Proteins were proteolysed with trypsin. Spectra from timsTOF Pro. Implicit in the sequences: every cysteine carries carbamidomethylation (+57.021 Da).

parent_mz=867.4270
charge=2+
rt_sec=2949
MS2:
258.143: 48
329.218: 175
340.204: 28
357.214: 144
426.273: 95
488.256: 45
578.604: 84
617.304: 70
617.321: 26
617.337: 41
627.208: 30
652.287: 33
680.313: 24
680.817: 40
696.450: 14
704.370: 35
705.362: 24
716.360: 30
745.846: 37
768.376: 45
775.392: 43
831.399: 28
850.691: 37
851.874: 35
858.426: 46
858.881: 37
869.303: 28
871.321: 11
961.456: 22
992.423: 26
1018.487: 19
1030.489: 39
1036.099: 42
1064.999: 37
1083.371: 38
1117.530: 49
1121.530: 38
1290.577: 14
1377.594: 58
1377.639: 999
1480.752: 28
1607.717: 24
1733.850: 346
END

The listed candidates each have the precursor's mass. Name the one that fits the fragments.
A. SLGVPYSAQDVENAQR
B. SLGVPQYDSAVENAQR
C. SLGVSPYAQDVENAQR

The peptide is SLGVPYSAQDVENAQR (A). In terms of matched b and y ions, the counts are 13 for A, 7 for B and 11 for C.

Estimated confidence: 0.99
Interpreted peaks: b3+ 258.143, a4+ 329.218, b4+ 357.214, y4+ 488.256, y5+ 617.304, b6+ 617.337, y12-H2O++ 680.313, y12-NH3++ 680.817, b7+ 704.370, y6+ 716.360, b8+ 775.392, y7+ 831.399, precursor-H2O++ 858.426, b10+ 1018.487, y9+ 1030.489, y10+ 1117.530, y12+ 1377.639, precursor+ 1733.850